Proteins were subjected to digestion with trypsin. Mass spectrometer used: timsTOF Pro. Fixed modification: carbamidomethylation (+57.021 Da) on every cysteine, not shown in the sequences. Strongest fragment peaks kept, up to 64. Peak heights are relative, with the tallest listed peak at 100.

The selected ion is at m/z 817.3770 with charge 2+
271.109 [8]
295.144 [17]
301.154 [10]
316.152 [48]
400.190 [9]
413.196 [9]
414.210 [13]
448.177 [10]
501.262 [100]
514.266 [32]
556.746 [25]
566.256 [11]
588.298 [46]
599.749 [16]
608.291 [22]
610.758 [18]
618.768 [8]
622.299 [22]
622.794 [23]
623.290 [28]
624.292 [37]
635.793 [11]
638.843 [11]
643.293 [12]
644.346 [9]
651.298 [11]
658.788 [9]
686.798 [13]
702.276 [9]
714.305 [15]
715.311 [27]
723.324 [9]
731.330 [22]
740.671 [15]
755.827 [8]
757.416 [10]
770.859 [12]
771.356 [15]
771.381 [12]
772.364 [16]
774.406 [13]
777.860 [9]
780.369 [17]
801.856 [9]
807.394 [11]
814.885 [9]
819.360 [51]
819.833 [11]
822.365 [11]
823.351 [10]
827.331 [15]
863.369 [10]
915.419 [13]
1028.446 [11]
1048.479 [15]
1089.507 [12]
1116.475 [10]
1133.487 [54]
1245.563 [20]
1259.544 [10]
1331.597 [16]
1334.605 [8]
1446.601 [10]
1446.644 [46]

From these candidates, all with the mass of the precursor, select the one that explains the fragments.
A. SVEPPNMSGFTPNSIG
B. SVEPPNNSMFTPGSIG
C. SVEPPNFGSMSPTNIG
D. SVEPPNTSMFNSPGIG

Option C. In terms of matched b and y ions, the counts are 4 for A, 3 for B, 9 for C and 3 for D.

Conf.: near certain, 99%
Assignments:
501.262 → y5
588.298 → y6
316.152 → b3
413.196 → b4
624.292 → b6
771.356 → b7
915.419 → b9
1133.487 → b11
1331.597 → b13
1028.446 → b10-18
1116.475 → b11-17